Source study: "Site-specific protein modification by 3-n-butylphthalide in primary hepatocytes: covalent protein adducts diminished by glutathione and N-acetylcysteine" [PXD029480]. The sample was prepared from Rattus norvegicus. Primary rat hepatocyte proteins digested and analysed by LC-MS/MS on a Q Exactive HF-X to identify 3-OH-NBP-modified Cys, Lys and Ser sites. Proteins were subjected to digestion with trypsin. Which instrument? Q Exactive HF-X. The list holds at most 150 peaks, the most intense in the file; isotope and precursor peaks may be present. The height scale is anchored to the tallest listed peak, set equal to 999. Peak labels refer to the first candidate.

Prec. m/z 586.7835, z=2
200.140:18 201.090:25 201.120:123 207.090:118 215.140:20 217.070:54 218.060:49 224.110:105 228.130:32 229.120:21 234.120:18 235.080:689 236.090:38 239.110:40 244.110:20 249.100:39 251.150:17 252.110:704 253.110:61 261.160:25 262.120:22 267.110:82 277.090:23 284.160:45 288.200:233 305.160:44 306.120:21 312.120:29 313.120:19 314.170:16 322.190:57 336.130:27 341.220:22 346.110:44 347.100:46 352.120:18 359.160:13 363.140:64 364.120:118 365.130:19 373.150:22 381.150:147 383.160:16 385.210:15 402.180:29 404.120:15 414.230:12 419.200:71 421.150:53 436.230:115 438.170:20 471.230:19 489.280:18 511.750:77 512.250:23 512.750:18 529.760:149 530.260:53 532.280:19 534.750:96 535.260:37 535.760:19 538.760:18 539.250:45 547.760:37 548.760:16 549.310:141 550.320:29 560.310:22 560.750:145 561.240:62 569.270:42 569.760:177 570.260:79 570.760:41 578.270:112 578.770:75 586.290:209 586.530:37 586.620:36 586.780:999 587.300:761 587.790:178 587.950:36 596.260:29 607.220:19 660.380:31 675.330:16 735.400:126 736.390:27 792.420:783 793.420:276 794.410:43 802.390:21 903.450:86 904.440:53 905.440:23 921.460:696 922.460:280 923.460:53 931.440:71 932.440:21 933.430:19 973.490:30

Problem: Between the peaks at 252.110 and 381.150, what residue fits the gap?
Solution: That is a gap of 129.040, so it matches glutamate (E) (residue mass 129.043).

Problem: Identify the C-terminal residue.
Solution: Arginine [R].

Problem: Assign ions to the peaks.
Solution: 224.110 a2, 235.080 b2-NH3, 244.110 GW internal, 249.100 HE-H2O internal, 252.110 b2, 262.120 NF internal, 267.110 HE internal, 305.160 y2-NH3, 322.190 y2, 363.140 b3-H2O, 364.120 b3-NH3, 373.150 EGW internal, 381.150 b3, 419.200 y3-NH3, 421.150 b4-NH3, 436.230 y3, 438.170 b4, 529.760 y8^2, 530.260 y8^2+i, 532.280 y4-NH3, 549.310 y4, 578.270 precursor-NH3^2, 578.770 precursor-NH3^2+i, 586.780 precursor^2, 607.220 b5-NH3, 735.400 y5, 792.420 y6, 793.420 y6+i, 903.450 y7-H2O, 904.440 y7-NH3, 905.440 y7-NH3+i, 921.460 y7, 922.460 y7+i, 923.460 y7+2i

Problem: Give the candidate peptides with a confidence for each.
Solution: NHEGWLNFR
Reliability: confident

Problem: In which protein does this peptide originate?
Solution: medium-chain acyl-CoA ligase (Acsm1, A0A0G2K125), residues 272 to 280 (other genes whose proteins hold it: 1).